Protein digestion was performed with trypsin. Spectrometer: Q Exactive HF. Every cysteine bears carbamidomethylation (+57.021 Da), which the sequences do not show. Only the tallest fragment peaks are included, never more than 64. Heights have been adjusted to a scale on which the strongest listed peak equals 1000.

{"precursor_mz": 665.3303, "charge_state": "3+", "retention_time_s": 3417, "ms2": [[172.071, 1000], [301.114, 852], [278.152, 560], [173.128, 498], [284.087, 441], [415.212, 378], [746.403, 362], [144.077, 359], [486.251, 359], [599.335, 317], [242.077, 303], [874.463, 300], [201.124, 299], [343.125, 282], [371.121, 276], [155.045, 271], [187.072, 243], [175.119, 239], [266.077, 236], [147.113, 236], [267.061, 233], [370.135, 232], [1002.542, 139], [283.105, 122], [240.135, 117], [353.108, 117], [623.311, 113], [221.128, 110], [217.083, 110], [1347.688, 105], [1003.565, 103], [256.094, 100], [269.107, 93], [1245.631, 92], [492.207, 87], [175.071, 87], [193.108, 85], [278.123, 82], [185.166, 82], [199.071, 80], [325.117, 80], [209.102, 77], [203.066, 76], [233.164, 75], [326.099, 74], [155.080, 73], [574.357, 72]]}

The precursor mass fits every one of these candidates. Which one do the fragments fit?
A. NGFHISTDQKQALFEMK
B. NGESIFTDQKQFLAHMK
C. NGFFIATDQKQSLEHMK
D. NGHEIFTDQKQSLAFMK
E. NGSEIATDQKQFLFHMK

Choose B, NGESIFTDQKQFLAHMK.

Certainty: 0.99
Assigned peaks: 144.077 (a2), 147.113 (y1), 155.045 (b2-NH3), 172.071 (b2), 173.128 (internal SI-CO), 187.072 (internal GE), 199.071 (internal ES-H2O), 201.124 (internal SI), 209.102 (internal AH), 217.083 (internal ES), 269.107 (internal HM), 278.152 (y2), 283.105 (b3-H2O), 284.087 (b3-NH3), 301.114 (b3), 370.135 (b4-H2O), 371.121 (b4-NH3), 415.212 (y3), 486.251 (y4), 492.207 (internal FTDQ), 599.335 (y5), 746.403 (y6), 874.463 (y7), 1002.542 (y8), 1245.631 (y10)